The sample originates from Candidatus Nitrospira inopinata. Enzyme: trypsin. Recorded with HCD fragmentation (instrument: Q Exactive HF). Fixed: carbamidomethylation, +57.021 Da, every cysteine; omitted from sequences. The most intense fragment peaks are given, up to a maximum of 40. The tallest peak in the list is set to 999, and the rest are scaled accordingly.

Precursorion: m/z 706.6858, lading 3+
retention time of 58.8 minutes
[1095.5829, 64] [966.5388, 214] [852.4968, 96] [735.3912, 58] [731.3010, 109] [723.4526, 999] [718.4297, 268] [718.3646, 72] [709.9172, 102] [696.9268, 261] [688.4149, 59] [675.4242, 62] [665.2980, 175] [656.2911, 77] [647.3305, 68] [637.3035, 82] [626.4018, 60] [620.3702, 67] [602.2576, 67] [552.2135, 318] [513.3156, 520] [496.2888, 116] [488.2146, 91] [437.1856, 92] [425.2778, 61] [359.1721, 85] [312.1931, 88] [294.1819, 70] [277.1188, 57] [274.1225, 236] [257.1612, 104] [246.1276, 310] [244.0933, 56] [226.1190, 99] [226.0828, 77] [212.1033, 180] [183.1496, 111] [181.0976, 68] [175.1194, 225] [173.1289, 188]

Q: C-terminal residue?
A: R = arginine.

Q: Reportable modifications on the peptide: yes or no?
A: Modifications to report: none.

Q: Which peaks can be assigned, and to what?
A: 175.1194 y1 +R | 513.3156 y4 +PQI | 257.1612 y4^2 | 626.4018 y5 +L | 723.4526 y6 +P | 852.4968 y7 +E | 966.5388 y8 +N | 1095.5829 y9 +E | 274.1225 b2 +CL | 437.1856 b3 +Y | 552.2135 b4 +D | 665.2980 b5 +I | 496.2888 y4-17 | 718.3646 y12-18^2 | 246.1276 a2 | 637.3035 a5 | 212.1033 int. PN | 226.0828 int. EN-18 | 226.1190 int. PQ | 244.0933 int. EN | 277.1188 int. FE | 359.1721 int. PNF | 488.2146 int. PNFE | 602.2576 int. PNFEN | 731.3010 int. PNFENE

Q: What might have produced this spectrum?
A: CLYDIPNFENEPLPQIR [99%]

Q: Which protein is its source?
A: Uncharacterized protein (NITINOP_1296, A0A0S4KR89), residues 79 to 95.